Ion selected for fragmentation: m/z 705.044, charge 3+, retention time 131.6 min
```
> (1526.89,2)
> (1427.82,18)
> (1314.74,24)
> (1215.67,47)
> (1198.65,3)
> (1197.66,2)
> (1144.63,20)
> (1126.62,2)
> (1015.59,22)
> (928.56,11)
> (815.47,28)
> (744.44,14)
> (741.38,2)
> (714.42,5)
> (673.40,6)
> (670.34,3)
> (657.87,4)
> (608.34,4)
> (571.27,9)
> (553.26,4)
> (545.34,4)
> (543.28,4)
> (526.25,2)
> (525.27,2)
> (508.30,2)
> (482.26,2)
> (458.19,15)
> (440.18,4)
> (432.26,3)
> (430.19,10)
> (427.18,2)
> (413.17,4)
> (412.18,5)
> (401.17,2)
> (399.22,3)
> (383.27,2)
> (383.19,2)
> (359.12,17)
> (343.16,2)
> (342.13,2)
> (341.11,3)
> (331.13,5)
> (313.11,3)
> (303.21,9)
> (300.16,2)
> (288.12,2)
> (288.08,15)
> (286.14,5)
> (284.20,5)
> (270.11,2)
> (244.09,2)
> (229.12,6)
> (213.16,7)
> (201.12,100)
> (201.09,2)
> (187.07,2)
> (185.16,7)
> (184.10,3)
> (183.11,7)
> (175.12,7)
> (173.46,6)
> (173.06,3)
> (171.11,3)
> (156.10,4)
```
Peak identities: y1 +R (175.12) | y2 +K (303.21) | y3 +E (432.26) | y4 +I (545.34) | y5 +Q (673.40) | y6 +A (744.44) | y7 +A (815.47) | y8 +I (928.56) | y9 +S (1015.59) | y9++ (508.30) | y10 +E (1144.63) | y11 +A (1215.67) | y11++ (608.34) | y12 +V (1314.74) | y12++ (657.87) | y13 +L (1427.82) | y13++ (714.42) | y14 +V (1526.89) | b2 +DL (229.12) | b4 +N[+0.9840]G (401.17) | y10-H2O (1126.62) | y11-H2O (1197.66) | y11-NH3 (1198.65) | a2 (201.12) | int. AV (171.11) | int. N[+0.9840]G (173.06) | int. VL-CO (185.16) | int. DA (187.07) | int. AE (201.09) | int. VL (213.16) | int. GDA (244.09) | int. AES-H2O (270.11) | int. AVL (284.20) | int. LN[+0.9840]G (286.14) | int. N[+0.9840]GD (288.08) | int. AES (288.12) | int. VAE (300.16) | int. GDAV (343.16) | int. N[+0.9840]GDA (359.12) | int. AVLV (383.27) | int. DAVL (399.22)
Best hit: DLN[+0.9840]GDAVLVAESIAAQIEKR, probability 75%

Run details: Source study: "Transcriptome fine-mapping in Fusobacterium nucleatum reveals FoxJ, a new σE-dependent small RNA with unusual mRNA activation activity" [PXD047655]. Sample origin: Fusobacterium nucleatum subsp. nucleatum ATCC 23726. Sample details: strain: ATCC 23726; material: cells; genome: NZ_CP028109.1. The proteins were cleaved with trypsin. Run on Orbitrap Fusion, fragmented with HCD.